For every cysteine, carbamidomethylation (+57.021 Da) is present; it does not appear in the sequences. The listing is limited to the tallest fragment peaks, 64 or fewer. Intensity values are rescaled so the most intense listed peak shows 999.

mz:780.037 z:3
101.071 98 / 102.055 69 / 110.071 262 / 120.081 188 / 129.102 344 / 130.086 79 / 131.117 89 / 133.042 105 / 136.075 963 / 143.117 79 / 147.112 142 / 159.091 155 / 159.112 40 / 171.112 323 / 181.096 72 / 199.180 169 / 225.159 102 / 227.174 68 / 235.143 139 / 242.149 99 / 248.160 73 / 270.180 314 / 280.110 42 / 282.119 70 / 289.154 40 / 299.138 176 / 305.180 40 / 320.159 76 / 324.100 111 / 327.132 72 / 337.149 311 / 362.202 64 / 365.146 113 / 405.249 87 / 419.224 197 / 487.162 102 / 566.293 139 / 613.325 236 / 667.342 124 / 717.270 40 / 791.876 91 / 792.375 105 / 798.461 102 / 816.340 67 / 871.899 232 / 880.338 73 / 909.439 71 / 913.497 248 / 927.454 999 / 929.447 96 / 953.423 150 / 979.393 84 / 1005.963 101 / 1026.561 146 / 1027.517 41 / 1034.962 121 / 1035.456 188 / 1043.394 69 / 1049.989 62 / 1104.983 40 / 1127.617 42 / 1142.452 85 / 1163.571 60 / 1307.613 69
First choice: LGVYYCFQGSHVPYTFGGGTK (0.99)
PTMs: only the fixed ones
Elemental formula: C109H152N26O30S
Matched intensity: 66%
Backbone bonds with an ion: 14 of 20
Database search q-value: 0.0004
Neutral mass: 2337.089 Da
Termini: one end was not made by the enzyme
Peak annotations: 101.07 [imm(Q)] | 110.07 [imm(H)] | 120.08 [imm(F)] | 129.10 [y1-H2O] | 130.09 [y1-NH3] | 133.04 [imm(C(cam))] | 136.08 [imm(Y)] | 143.12 [a2] | 147.11 [y1] | 171.11 [b2] | 248.16 [y2] | 270.18 [b3] | 282.12 [internal GSH] | 299.14 [internal YY-CO] | 305.18 [y3] | 320.16 [internal GVY] | 324.10 [internal YC] | 327.13 [internal YY] | 362.20 [y4] | 419.22 [y5] | 487.16 [internal YYC] | 566.29 [y6] | 667.34 [y7] | 791.88 [y15++] | 792.38 [y15++ 13C] | 871.90 [y16++] | 909.44 [y9-H2O] | 927.45 [y9] | 953.42 [y17++] | 1034.96 [y18++] | 1035.46 [y18++ 13C] | 1163.57 [y11]

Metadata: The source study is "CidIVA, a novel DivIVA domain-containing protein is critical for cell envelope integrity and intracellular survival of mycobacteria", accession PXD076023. Sample details: organism: Mycobacterium smegmatis; material: cell lysate immunoprecipitate; treatment: anti-FLAG pull-down; time: 12 h growth. enzyme=trypsin. The instrument was orbitrap, and the fragmentation method was HCD.